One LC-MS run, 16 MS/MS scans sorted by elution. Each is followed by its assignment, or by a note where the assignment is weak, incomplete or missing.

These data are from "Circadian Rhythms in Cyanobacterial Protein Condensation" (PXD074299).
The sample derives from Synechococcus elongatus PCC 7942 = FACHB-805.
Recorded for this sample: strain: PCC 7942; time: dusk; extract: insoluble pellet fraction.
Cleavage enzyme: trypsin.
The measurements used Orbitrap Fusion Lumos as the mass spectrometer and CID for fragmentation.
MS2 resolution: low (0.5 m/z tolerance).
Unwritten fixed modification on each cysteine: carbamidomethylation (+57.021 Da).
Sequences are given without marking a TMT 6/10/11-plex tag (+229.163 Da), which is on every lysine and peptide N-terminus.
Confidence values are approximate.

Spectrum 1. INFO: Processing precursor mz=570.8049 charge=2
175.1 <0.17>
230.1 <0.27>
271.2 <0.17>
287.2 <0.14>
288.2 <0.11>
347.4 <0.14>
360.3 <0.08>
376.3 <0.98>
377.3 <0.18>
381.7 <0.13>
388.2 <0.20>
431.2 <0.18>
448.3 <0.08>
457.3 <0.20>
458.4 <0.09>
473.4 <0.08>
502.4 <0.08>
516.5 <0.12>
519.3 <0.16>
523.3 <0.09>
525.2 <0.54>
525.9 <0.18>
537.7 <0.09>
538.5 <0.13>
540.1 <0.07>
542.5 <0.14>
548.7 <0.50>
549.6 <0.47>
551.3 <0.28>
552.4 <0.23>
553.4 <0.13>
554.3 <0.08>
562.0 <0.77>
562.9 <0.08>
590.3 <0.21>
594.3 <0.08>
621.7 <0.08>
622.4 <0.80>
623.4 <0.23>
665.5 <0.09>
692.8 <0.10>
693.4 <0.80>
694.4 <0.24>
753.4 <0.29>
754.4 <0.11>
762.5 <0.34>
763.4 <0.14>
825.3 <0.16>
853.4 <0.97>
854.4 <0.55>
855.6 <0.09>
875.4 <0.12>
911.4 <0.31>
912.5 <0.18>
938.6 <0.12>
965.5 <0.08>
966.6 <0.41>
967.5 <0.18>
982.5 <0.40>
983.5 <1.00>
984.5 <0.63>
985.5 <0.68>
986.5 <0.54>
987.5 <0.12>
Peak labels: 175.1 y1 | 271.2 y2-NH3 | 287.2 b1 | 288.2 y2 | 360.3 a2 | 388.2 b2 | 431.2 y3-NH3 | 448.3 y3 | 502.4 y4-NH3 | 519.3 y4 | 523.3 a3 | 551.3 b3 | 562.0 precursor-H2O++ | 590.3 y5 | 594.3 a4 | 622.4 b4 | 623.4 b4 iso1 | 693.4 b5 | 694.4 b5 iso1 | 753.4 y6 | 754.4 y6 iso1 | 853.4 b6 | 854.4 y7 | 966.6 b7 | 967.5 b7 iso1
Sequences that fit: {"GTYAACLR": "99%"}

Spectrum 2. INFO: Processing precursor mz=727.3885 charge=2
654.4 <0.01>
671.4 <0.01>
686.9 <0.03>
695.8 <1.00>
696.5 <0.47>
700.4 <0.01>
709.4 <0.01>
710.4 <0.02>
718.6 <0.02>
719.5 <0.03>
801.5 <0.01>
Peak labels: 718.6 precursor-H2O++ | 719.5 b4
Sequences that fit: {"TFIQPTQSM[+15.9949]R": "60%"}

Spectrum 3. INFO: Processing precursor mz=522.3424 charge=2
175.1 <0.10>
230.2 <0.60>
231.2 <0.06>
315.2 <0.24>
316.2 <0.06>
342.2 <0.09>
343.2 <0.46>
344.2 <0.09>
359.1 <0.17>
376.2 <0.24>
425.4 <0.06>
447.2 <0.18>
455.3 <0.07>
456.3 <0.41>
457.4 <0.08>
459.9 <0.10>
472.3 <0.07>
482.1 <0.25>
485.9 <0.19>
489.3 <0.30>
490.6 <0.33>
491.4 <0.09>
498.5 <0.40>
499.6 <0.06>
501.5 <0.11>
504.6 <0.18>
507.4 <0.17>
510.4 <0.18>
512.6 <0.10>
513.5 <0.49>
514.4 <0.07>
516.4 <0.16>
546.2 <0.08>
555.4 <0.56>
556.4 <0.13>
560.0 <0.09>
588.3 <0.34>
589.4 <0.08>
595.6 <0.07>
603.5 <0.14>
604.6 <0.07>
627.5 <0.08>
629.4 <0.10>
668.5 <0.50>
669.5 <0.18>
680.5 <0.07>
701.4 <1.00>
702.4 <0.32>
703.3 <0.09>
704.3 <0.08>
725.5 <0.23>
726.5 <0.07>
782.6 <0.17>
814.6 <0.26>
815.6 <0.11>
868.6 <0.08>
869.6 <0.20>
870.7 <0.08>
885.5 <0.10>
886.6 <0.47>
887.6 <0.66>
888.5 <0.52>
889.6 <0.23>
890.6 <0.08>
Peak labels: 175.1 y1 | 315.2 a1 | 343.2 b1 | 359.1 y4-NH3 | 376.2 y4 | 456.3 b2 | 457.4 b2 iso1 | 472.3 y5-NH3 | 489.3 y5 | 513.5 precursor-H2O++ | 555.4 b3 | 556.4 b3 iso1 | 588.3 y6 | 589.4 y6 iso1 | 668.5 b4 | 669.5 b4 iso1 | 701.4 y7 | 702.4 y7 iso1 | 725.5 b5 | 726.5 b5 iso1 | 782.6 b6 | 869.6 b7 | 870.7 b7 iso1
Sequences that fit: {"ILVIGGSR": "99%"}

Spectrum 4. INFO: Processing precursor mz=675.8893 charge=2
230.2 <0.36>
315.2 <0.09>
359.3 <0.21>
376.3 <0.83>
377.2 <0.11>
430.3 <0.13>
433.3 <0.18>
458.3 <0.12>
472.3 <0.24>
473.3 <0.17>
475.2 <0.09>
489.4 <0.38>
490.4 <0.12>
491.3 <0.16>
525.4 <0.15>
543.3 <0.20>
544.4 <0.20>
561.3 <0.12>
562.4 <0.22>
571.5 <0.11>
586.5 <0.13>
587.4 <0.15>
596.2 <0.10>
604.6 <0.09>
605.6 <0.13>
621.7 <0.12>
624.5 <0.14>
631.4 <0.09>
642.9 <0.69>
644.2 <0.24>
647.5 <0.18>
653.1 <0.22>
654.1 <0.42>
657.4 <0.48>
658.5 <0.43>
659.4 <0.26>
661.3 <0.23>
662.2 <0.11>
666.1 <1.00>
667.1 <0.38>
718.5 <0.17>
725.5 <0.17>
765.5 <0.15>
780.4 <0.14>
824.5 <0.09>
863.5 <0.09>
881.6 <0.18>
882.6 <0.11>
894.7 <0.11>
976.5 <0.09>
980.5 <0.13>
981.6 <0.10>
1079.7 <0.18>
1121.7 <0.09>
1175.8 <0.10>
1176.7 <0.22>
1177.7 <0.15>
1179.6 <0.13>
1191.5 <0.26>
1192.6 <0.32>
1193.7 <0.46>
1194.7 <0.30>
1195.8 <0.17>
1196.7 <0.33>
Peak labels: 472.3 b3 | 543.3 a4 | 571.5 b4 | 718.5 b5 | 780.4 y6 | 863.5 b6-H2O | 881.6 b6 | 882.6 b6 iso1 | 980.5 b7 | 981.6 b7 iso1 | 1079.7 b8 | 1176.7 b9 | 1177.7 b9 iso1
Sequences that fit: {"GGQVFYVVPR": "90%"}

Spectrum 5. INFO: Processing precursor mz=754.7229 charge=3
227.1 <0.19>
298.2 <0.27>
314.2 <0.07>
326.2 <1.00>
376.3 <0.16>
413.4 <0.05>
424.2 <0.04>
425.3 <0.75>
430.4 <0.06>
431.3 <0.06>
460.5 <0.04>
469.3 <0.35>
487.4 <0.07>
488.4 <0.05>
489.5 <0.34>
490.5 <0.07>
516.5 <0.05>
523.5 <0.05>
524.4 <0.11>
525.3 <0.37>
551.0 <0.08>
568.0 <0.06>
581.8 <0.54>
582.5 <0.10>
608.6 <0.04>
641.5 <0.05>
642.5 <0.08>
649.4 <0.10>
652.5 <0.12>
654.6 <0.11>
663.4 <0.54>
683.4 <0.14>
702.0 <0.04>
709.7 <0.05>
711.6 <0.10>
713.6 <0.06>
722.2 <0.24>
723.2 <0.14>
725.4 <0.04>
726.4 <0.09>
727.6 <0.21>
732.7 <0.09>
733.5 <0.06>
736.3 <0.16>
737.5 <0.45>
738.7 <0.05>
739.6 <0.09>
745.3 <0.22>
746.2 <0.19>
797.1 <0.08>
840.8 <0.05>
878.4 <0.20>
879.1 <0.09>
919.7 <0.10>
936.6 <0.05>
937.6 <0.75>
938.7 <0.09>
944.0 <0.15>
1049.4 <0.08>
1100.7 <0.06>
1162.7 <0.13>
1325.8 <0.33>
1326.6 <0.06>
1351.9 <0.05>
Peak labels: 326.2 b2-H2O | 376.3 y1 | 413.4 a3 | 469.3 y6++ | 489.5 y2 | 490.5 y2 iso1 | 516.5 b8-H2O++ | 525.3 b8++ | 551.0 y7++ | 581.8 b9++ | 652.5 y3 | 654.6 b10-H2O++ | 663.4 b10++ | 739.6 y4 | 797.1 b13-H2O++ | 878.4 b14-H2O++ | 919.7 y6-H2O | 937.6 y6 | 938.7 y6 iso1 | 944.0 b15++ | 1049.4 b8 | 1100.7 y7 | 1162.7 b9 | 1325.8 b10 | 1326.6 b10 iso1
Sequences that fit: {"GGPGM[+15.9949]QEM[+15.9949]LYPTSYLK": "98%"}

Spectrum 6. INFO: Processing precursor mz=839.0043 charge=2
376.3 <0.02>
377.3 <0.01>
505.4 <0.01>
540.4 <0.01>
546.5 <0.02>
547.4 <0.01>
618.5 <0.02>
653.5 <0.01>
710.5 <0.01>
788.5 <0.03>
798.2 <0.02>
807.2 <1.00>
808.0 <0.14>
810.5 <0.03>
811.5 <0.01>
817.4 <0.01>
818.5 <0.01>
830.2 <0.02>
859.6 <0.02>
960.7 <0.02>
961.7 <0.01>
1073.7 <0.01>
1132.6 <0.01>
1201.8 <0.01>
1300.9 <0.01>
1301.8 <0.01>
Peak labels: 376.3 y1 | 505.4 y2 | 618.5 y3 | 788.5 y5 | 818.5 b5 | 960.7 y7 | 961.7 y7 iso1
Sequences that fit: {"M[+15.9949]VQLTAGLLEK": "90%"}

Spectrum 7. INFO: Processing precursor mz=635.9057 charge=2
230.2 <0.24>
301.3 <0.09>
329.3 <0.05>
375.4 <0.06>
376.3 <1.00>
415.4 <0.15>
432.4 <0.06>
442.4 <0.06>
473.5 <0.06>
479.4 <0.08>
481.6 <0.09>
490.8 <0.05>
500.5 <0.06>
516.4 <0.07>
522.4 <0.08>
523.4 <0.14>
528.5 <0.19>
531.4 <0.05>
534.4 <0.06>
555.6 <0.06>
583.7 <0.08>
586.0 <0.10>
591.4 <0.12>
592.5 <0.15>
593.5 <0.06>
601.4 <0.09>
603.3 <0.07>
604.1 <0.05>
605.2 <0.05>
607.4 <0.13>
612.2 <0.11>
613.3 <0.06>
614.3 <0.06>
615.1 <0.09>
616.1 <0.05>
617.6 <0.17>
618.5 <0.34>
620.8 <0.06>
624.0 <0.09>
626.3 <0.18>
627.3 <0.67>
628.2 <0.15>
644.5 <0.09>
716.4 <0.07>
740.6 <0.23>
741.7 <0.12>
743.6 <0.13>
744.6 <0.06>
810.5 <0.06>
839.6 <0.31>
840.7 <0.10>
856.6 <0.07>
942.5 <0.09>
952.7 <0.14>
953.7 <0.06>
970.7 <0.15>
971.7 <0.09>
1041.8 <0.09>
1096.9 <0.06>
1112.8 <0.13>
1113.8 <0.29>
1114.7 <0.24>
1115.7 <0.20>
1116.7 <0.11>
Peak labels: 301.3 b1 | 415.4 b2 | 432.4 y4 | 500.5 a3 | 528.5 b3 | 531.4 y5 | 627.3 precursor-H2O++ | 644.5 y6 | 740.6 b5 | 741.7 b5 iso1 | 743.6 y7 | 744.6 y7 iso1 | 839.6 b6 | 840.7 b6 iso1 | 856.6 y8 | 952.7 b7 or y9-H2O | 970.7 y9 | 971.7 y9 iso1 | 1096.9 b9
Sequences that fit: {"ANLVLVLGSR": "99%"}

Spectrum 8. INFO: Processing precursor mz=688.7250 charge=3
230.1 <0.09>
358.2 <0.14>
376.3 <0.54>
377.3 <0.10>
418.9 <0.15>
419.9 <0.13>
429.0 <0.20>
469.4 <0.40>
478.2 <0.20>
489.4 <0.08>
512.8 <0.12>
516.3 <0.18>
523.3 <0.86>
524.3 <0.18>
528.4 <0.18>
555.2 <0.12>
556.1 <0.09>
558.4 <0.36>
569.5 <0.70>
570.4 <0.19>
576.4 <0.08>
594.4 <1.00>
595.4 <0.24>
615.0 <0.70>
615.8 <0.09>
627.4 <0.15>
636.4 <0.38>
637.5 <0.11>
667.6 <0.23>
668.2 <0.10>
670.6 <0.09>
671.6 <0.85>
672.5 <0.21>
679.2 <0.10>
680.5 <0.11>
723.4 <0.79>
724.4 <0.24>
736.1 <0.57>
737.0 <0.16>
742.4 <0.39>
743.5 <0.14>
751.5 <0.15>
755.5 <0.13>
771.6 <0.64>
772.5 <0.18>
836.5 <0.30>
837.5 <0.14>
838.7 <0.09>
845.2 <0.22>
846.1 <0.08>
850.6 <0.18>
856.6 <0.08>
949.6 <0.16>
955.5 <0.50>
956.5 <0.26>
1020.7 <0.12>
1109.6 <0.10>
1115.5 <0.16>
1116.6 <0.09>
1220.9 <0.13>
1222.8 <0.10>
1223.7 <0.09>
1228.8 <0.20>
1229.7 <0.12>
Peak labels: 376.3 y1 | 377.3 y1 iso1 | 418.9 y5++ | 469.4 b7-H2O++ | 478.2 b7++ | 523.3 y2 | 524.3 y2 iso1 | 555.2 y7++ | 558.4 b8++ | 576.4 y3-H2O | 594.4 y3 | 595.4 y3 iso1 | 615.0 b9++ | 627.4 b4 | 671.6 b10++ | 723.4 y4 | 724.4 y4 iso1 | 736.1 b11++ | 755.5 b5 | 771.6 b12++ | 836.5 y5 | 837.5 y5 iso1 | 845.2 b13++ | 856.6 b6 | 949.6 y6 | 955.5 b7 | 956.5 b7 iso1 | 1109.6 y7 | 1115.5 b8 | 1116.6 b8 iso1 | 1228.8 b9 | 1229.7 b9 iso1
Sequences that fit: {"IQVGQTVCILEAM[+15.9949]K": "99%"}

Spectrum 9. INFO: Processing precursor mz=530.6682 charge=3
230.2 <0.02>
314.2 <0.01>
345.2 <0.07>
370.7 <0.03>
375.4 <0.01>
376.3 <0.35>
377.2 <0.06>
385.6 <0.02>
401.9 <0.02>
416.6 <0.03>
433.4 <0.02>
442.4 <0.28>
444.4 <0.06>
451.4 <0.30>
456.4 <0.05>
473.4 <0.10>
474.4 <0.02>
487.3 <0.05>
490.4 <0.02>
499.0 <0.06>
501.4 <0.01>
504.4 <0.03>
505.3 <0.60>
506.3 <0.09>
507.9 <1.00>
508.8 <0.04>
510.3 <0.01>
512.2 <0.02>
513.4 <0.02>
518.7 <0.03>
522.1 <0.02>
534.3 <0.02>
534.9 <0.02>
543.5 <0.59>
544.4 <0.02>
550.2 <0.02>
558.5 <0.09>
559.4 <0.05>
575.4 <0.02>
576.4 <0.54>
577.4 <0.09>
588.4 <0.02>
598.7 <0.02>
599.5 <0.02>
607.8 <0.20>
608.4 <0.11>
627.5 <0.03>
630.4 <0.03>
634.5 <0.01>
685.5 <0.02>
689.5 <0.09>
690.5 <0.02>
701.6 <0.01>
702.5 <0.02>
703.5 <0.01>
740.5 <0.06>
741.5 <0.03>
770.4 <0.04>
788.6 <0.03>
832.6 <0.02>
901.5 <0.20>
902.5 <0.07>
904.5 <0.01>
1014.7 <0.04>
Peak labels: 376.3 y1 | 377.2 y1 iso1 | 442.4 b7-H2O++ | 451.4 b7++ | 456.4 b2 | 499.0 b8-H2O++ | 505.3 y2 | 506.3 y2 iso1 | 507.9 b8++ | 543.5 b9++ or b3 | 576.4 y3 | 577.4 y3 iso1 | 607.8 b10++ | 689.5 y4 | 690.5 y4 iso1 | 788.6 b6 | 901.5 b7 | 902.5 b7 iso1 | 1014.7 b8
Sequences that fit: {"LLSGTSLLAEK": "99%"}

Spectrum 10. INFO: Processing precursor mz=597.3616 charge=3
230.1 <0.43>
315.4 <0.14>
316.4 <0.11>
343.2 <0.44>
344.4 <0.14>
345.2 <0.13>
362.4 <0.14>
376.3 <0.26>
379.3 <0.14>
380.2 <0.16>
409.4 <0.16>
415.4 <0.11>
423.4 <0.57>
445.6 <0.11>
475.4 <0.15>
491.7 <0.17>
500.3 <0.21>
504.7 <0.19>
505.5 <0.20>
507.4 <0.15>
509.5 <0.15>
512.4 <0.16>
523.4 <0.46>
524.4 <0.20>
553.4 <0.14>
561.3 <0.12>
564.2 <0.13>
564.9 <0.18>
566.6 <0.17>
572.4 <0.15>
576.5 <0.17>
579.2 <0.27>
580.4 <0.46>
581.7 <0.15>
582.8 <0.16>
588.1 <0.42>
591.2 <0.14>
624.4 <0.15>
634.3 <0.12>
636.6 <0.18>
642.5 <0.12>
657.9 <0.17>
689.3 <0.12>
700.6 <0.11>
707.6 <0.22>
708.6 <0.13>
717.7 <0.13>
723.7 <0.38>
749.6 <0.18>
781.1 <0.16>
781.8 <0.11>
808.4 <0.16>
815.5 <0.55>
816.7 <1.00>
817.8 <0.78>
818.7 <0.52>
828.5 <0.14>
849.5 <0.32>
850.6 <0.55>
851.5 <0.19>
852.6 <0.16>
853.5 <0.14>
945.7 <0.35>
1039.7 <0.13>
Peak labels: 376.3 y1 | 423.4 b5++ | 512.4 b7-H2O++ | 523.4 y2 | 524.4 y2 iso1 | 723.7 y10++ | 749.6 y4 | 945.7 y6
Sequences that fit: {"DTWGRPVLLFK": "99%"}

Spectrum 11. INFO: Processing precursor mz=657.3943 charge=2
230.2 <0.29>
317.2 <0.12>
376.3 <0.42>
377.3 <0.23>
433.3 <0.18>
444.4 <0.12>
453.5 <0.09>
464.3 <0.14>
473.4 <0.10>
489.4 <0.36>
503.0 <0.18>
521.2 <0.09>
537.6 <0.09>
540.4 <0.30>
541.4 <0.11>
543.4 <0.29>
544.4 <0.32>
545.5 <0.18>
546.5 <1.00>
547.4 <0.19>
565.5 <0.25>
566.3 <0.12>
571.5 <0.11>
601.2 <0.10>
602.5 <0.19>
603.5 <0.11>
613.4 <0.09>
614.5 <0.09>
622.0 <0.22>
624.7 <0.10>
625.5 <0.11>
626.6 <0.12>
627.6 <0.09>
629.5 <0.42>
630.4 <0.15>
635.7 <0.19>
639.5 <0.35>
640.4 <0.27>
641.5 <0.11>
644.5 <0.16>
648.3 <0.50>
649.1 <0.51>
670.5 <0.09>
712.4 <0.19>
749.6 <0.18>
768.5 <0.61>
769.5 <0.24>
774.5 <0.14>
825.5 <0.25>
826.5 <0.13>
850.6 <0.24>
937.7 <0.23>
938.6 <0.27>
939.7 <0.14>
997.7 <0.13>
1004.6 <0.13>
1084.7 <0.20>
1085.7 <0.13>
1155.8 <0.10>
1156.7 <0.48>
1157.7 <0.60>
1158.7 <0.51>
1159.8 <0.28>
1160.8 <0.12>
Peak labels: 376.3 y1 | 377.3 b1 | 433.3 y2 | 540.4 b2 | 541.4 b2 iso1 | 546.5 y3 | 547.4 y3 iso1 | 625.5 a3 | 648.3 precursor-H2O++ | 768.5 b4 | 769.5 b4 iso1 | 774.5 y5 | 937.7 y6 | 938.6 b6 | 939.7 b6 iso1
Sequences that fit: {"FYLDIGK": "55%", "FYLDLGK": "40%"}
I/L variants: identical fragment masses.

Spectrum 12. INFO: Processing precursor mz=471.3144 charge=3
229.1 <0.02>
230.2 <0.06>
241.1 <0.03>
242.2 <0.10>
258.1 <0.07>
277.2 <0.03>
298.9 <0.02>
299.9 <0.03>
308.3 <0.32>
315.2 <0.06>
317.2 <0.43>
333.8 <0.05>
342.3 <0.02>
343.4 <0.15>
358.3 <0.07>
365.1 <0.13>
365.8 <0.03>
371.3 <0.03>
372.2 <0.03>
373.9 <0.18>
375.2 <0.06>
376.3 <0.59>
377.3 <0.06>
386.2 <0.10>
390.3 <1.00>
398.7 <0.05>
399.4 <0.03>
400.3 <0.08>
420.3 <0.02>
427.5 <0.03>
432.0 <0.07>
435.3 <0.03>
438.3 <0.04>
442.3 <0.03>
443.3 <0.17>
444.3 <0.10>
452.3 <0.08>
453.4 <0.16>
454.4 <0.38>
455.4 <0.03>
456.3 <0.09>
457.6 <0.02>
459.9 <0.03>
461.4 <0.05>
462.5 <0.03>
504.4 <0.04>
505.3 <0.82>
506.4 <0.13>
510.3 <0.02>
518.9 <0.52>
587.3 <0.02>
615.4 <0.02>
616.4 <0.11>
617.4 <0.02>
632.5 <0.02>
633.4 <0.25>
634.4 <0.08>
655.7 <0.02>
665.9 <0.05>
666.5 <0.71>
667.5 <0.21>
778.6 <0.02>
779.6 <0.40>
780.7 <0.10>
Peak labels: 315.2 a1 | 317.2 y3++ | 333.8 b4++ | 343.4 b1 | 358.3 y1-H2O | 373.9 y4++ | 376.3 y1 | 377.3 y1 iso1 | 390.3 b5++ | 438.3 b2-H2O | 454.4 b6++ | 456.3 b2 | 505.3 y2 | 506.4 y2 iso1 | 518.9 b7++ | 615.4 y3-H2O | 616.4 y3-NH3 | 617.4 y3-NH3 iso1 | 633.4 y3 | 634.4 y3 iso1 | 666.5 b4 | 667.5 b4 iso1 | 779.6 b5 | 780.7 b5 iso1
Sequences that fit: {"LLPLLQEK": "99%"}

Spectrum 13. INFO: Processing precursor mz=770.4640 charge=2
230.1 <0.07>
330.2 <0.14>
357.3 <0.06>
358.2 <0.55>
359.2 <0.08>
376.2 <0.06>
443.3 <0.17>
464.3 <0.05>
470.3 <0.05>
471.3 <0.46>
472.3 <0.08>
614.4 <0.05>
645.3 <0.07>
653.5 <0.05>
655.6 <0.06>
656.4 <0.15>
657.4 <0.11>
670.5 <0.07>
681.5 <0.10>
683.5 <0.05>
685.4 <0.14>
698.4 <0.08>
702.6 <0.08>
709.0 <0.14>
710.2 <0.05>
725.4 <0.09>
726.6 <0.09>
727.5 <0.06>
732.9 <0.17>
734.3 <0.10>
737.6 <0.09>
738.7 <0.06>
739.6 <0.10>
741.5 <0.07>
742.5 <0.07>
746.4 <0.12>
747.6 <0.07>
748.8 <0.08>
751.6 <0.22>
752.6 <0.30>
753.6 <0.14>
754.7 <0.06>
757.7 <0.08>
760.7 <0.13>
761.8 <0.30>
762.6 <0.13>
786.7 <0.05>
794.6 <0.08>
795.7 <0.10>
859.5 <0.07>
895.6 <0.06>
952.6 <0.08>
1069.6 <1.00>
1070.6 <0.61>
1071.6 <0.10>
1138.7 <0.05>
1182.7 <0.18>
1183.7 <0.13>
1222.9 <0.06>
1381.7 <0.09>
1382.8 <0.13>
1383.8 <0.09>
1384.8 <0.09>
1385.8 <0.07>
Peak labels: 330.2 a1 | 358.2 b1 | 359.2 b1 iso1 | 443.3 a2 | 471.3 b2 | 472.3 b2 iso1 | 645.3 y5 | 653.5 a4 | 681.5 b4 | 746.4 y6 | 747.6 y6 iso1 | 761.8 precursor-H2O++ | 794.6 b5 | 859.5 y7 | 895.6 b6 | 952.6 b7 | 1069.6 y9 | 1070.6 y9 iso1 | 1138.7 b8 | 1182.7 y10 | 1183.7 y10 iso1
Sequences that fit: {"QIPLLTGWINR": "99%"}

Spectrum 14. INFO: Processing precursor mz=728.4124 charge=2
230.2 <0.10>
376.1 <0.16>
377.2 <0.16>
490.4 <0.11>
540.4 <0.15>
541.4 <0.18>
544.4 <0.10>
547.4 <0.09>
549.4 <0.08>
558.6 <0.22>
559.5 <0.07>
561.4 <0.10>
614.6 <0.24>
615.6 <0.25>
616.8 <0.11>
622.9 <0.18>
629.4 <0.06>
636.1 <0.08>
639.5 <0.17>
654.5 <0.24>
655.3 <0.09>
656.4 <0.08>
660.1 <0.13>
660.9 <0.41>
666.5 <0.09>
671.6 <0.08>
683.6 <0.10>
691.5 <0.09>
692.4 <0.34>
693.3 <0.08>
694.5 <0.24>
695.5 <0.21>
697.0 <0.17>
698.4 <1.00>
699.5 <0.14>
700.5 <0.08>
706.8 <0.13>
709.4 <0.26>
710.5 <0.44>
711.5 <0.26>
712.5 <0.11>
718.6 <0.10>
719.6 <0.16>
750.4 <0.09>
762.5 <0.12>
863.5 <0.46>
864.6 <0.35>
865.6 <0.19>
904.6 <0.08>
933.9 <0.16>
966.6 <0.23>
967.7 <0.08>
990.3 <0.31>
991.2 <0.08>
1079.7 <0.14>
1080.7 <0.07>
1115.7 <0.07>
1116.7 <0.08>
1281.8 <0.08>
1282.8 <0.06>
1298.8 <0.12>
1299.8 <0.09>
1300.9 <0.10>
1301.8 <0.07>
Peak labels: 490.4 b2 | 540.4 y9++ | 547.4 b3 | 666.5 a4 | 694.5 b4 | 719.6 precursor-H2O++ | 762.5 y6 | 904.6 b6 | 966.6 y8 | 967.7 y8 iso1 | 1079.7 y9 | 1080.7 y9 iso1 | 1281.8 b9 | 1282.8 b9 iso1
Sequences that fit: {"FLGFPITFER": "90%"}

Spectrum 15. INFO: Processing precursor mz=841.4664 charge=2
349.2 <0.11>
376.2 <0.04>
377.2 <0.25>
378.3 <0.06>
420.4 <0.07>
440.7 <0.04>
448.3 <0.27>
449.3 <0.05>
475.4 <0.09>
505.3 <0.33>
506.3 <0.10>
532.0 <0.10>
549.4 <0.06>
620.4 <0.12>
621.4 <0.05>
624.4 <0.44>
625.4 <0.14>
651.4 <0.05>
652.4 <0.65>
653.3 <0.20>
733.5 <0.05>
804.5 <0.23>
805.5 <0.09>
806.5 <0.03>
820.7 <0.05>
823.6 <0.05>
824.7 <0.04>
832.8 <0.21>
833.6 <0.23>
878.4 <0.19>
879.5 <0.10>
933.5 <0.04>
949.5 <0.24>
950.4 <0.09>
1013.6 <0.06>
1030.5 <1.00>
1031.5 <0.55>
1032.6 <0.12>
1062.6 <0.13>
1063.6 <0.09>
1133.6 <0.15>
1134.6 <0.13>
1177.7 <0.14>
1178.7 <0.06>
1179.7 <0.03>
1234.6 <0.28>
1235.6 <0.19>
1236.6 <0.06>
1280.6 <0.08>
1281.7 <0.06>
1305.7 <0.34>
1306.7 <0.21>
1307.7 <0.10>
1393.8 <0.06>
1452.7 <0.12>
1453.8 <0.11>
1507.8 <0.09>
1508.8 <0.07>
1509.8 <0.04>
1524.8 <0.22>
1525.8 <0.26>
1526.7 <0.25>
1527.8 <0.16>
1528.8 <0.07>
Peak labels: 349.2 a1 | 377.2 b1 | 378.3 b1 iso1 | 420.4 a2 | 448.3 b2 | 449.3 b2 iso1 | 505.3 b3 | 506.3 b3 iso1 | 549.4 y4 | 620.4 y5 | 621.4 y5 iso1 | 624.4 a4 | 652.4 b4 | 653.3 b4 iso1 | 733.5 y6 | 804.5 y7 | 805.5 y7 iso1 | 878.4 b6 | 879.5 b6 iso1 | 933.5 y8 | 949.5 b7 | 950.4 b7 iso1 | 1013.6 y9-NH3 | 1030.5 y9 | 1031.5 y9 iso1 | 1062.6 b8 | 1063.6 b8 iso1 | 1133.6 b9 | 1134.6 b9 iso1 | 1177.7 y10 | 1178.7 y10 iso1 | 1234.6 y11 | 1235.6 y11 iso1 | 1280.6 b10 | 1281.7 b10 iso1 | 1305.7 y12 | 1306.7 y12 iso1 | 1393.8 b11 | 1507.8 b12 | 1508.8 b12 iso1
Sequences that fit: {"FAGFPEAIAFLNR": "99%"}

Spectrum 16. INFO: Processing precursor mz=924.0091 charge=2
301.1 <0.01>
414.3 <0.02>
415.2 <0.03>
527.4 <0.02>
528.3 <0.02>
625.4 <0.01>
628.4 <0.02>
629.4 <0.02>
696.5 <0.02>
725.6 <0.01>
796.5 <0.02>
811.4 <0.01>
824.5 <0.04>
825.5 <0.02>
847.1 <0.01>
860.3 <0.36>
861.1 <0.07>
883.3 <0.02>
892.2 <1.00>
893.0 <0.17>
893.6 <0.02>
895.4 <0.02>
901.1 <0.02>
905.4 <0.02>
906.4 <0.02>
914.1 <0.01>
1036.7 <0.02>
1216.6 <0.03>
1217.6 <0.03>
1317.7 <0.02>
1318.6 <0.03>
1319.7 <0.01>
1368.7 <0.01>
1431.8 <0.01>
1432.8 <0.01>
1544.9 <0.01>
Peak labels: 415.2 b2 | 824.5 b6 | 825.5 b6 iso1 | 905.4 b7-H2O | 1036.7 b8 | 1318.6 y12-NH3 | 1319.7 y12-NH3 iso1
Sequences that fit: {"ANPLAQVLSAAM[+15.9949]M[+15.9949]LR": "90%"}